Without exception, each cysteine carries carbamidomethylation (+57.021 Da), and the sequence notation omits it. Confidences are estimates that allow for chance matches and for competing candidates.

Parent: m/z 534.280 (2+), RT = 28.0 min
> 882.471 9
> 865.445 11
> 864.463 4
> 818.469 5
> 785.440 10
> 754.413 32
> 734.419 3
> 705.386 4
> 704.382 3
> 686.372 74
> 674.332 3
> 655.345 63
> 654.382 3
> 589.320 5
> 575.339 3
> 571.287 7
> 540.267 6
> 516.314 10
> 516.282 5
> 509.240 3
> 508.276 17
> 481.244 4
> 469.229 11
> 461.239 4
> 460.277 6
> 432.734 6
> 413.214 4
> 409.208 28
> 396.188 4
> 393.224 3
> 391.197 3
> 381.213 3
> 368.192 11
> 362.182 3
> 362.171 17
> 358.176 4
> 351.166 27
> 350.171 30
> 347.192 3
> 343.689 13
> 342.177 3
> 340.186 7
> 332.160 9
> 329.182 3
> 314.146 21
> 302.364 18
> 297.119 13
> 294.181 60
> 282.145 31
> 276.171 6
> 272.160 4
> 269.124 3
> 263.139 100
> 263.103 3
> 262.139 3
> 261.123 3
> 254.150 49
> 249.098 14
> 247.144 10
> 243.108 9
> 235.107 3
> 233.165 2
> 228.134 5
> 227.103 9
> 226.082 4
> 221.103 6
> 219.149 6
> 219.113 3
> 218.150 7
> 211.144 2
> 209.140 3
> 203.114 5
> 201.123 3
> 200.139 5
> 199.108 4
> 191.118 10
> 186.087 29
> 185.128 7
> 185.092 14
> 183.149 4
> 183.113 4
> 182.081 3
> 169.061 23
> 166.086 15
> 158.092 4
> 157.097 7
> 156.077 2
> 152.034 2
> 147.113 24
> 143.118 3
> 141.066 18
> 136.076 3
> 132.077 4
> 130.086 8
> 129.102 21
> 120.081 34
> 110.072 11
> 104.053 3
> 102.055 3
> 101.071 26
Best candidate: ANQVFVDFK
Estimated probability: 99%
PTMs: none | Calculated mass: 1066.5447 Da | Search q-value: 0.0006 | Protein match: Porin family protein (JBJ86_06135, A0AAN5PIP3) | Organism: Legionella pneumophila | Precursor neutral mass: 1066.545 Da | Stretches of unproven order: A1-N2
Fragment matches: 101.07 is imm. Q | 120.08 is imm. F | 129.10 is y1-H2O | 130.09 is y1-NH3 | 147.11 is y1 | 158.09 is a2 | 169.06 is b2-NH3 | 186.09 is b2 | 276.17 is y2-H2O | 294.18 is y2 | 297.12 is b3-NH3 | 314.15 is b3 | 342.18 is NQV internal | 362.17 is FVD internal | 391.20 is y3-H2O | 396.19 is b4-NH3 | 409.21 is y3 | 413.21 is b4 | 432.73 is y7-H2O++ | 461.24 is VFVD internal | 508.28 is y4 | 509.24 is FVDF internal | 655.35 is y5 | 754.41 is y6 | 864.46 is y7-H2O | 865.45 is y7-NH3 | 882.47 is y7

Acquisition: Sample origin: Legionella pneumophila. The protein sample was treated with trypsin for digestion. Instrument and fragmentation method: Q Exactive, HCD.